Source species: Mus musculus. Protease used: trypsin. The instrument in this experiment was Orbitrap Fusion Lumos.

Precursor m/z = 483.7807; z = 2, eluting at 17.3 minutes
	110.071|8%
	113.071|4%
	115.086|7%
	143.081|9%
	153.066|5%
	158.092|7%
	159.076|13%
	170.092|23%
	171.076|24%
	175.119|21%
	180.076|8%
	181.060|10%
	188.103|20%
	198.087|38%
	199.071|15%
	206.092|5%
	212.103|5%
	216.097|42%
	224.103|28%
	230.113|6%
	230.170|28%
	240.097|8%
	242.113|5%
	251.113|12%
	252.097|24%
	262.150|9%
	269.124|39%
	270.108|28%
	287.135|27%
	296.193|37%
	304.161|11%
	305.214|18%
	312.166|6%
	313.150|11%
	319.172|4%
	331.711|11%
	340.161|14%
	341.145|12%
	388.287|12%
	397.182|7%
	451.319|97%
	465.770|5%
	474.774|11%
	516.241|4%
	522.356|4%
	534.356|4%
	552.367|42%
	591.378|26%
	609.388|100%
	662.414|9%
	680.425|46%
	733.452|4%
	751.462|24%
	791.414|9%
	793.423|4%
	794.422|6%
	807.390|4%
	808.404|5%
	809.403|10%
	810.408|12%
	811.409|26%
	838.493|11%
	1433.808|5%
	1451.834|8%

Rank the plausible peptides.
QSAAGTK[TMTpro]
Confidence in the match: very high, 99%

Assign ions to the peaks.
- int(AA-CO), 115.086
- int(AA), 143.081
- int(SA), 159.076
- a2, 188.103
- b2-H2O, 198.087
- b2-NH3, 199.071
- int(SAA-H2O), 212.103
- b2, 216.097
- int(SAA), 230.113
- b3-H2O, 269.124
- b3-NH3, 270.108
- b3, 287.135
- intact tag, 305.214
- y4-H2O++, 331.711
- b4-H2O, 340.161
- b4-NH3, 341.145
- b5-H2O, 397.182
- y1, 451.319
- precursor-H2O++, 474.774
- b6, 516.241
- y2-H2O, 534.356
- y2, 552.367
- y3-H2O, 591.378
- y3, 609.388
- y4-H2O, 662.414
- y4, 680.425
- y5-H2O, 733.452
- y5, 751.462
- y6, 838.493

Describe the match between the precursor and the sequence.
Compared with the calculated m/z (483.7806), the error amounts to +0.2 ppm.

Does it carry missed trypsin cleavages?
Count: 0.